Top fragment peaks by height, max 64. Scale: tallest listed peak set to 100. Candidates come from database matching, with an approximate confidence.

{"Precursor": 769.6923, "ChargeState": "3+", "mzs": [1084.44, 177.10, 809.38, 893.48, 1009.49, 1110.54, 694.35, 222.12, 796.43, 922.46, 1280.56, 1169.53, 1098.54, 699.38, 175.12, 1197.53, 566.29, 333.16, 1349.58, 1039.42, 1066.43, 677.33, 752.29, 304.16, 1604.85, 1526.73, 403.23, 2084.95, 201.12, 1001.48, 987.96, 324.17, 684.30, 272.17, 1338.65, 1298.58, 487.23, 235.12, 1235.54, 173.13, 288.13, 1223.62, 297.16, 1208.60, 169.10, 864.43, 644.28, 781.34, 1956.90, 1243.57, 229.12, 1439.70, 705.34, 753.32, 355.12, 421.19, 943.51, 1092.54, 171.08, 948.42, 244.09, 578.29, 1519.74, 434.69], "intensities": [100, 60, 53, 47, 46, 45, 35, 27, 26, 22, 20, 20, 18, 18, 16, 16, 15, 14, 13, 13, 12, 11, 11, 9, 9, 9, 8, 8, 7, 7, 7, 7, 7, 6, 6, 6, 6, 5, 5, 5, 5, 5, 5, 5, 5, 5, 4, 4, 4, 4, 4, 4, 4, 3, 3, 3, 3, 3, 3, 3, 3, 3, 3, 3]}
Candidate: [+57.0215]-FQSSHHSTDITSLDQYVER
Confidence: 70%
Next best: -
Peak annotations: 1084.44: b9; 177.10: a1; 809.38: y6; 1009.49: y8; 1110.54: y9; 694.35: y5; 922.46: y7; 1280.56: b11-H2O; 1169.53: a10; 175.12: y1; 1197.53: b10; 566.29: y4; 333.16: b2; 1066.43: b9-H2O; 677.33: y5-NH3; 1526.73: y13; 403.23: y3; 2084.95: y18-H2O; 201.12: SL internal; 987.96: y17++; 684.30: b12-H2O++; 1338.65: y11; 1298.58: b11; 173.13: SL-CO internal; 1223.62: y10; 644.28: b5; 781.34: b6; 1956.90: y17-H2O; 229.12: DI internal; 1439.70: y12; 1092.54: y9-H2O; 244.09: DQ internal; 434.69: b7++

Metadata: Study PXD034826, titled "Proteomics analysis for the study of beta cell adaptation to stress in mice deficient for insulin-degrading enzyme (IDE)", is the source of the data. The sample derives from Mus musculus. Sample conditions: strain: NOD; material: pancreatic islets. The digest was prepared with trypsin. Instrument of acquisition: timsTOF. These are deconvoluted peaks, so an ion of higher charge, the precursor included, can appear at its 1+ m/z.